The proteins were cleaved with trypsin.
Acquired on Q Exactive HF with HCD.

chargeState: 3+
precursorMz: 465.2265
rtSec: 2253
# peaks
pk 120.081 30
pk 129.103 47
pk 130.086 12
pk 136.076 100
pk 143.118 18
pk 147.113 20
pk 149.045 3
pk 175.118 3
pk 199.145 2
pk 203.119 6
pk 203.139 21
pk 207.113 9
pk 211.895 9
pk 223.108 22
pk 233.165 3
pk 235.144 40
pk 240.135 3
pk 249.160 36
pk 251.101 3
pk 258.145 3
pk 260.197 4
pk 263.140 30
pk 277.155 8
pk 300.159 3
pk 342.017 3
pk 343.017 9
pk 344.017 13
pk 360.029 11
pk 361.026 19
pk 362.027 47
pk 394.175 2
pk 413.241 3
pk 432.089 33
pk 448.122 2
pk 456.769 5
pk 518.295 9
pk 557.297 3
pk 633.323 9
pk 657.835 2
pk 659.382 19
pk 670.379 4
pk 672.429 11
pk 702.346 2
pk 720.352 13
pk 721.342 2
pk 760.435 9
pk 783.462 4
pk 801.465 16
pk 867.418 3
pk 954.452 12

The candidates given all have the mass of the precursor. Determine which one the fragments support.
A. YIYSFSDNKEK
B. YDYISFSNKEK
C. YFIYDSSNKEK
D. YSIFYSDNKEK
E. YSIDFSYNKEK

It's A: YIYSFSDNKEK. Matched b and y fragment ions: 7 for A, 2 for B, 2 for C, 5 for D and 3 for E.

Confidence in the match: 99%
What each peak is:
136.08 Y immonium
129.10 y1-H2O
249.16 a2
120.08 F immonium
147.11 y1
720.35 y6
954.45 y8
130.09 y1-NH3
633.32 y5
518.30 y4
277.16 b2
867.42 y7
258.15 y2-H2O
702.35 y6-H2O